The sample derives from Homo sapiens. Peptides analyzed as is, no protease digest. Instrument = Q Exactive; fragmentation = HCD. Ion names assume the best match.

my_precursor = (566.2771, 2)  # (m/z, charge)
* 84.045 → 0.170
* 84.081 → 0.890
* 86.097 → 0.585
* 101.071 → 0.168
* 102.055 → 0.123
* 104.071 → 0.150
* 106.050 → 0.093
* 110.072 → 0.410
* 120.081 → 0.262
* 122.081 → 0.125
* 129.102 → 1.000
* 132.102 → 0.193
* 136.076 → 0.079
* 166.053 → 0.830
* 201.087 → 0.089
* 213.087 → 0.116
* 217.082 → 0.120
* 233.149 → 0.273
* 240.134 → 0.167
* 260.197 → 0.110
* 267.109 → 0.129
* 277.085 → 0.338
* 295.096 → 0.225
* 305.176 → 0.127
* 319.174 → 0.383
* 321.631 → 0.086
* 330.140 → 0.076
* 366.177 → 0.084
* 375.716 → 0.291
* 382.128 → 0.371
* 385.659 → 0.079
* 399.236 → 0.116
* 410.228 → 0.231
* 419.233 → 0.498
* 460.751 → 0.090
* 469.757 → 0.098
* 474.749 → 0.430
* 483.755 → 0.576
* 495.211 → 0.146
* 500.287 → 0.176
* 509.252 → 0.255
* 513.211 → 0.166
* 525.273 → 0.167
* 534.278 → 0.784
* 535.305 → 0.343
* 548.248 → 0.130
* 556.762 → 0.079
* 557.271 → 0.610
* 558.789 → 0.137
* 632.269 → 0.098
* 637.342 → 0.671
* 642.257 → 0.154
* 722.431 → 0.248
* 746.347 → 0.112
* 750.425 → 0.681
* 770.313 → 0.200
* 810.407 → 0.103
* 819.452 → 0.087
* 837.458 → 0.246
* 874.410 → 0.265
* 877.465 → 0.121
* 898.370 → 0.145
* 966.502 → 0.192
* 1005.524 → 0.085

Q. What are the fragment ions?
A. 166.05 [y(1)+ +M(+15.99)]; 295.10 [y(2)+ +E]; 382.13 [y(3)+ +S]; 495.21 [y(4)+ +L]; 632.27 [y(5)+ +H]; 399.24 [b(3)+ +REL]; 500.29 [b(4)+ +T]; 637.34 [b(5)+ +H]; 319.17 [b(5)++]; 750.43 [b(6)+ +L]; 375.72 [b(6)++]; 837.46 [b(7)+ +S]; 419.23 [b(7)++]; 966.50 [b(8)+ +E]; 483.76 [b(8)++]; 277.09 [y(2)-H2O+]; 819.45 [b(7)-H2O+]; 410.23 [b(7)-H2O++]; 474.75 [b(8)-H2O++]; 722.43 [a(6)+]; 534.28 [parent-CH4SO++]; 557.27 [parent-H2O++]; 217.08 [int. SE]; 84.05 [E-H2O immonium]; 86.10 [L/I immonium]; 102.06 [E immonium]; 110.07 [H immonium]

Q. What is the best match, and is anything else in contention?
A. RELTHLSEM(+15.99)
Chance of being right: 99%
Looks chimeric with: HEVM(+15.99)EQQTL/2 at m/z 565.76, with 132.10 [y(1)+]; 233.15 [y(2)+]; 267.11 [b(2)+]; 366.18 [b(3)+]; 513.21 [b(4)+]; 642.26 [b(5)+]; 770.31 [b(6)+]; 898.37 [b(7)+]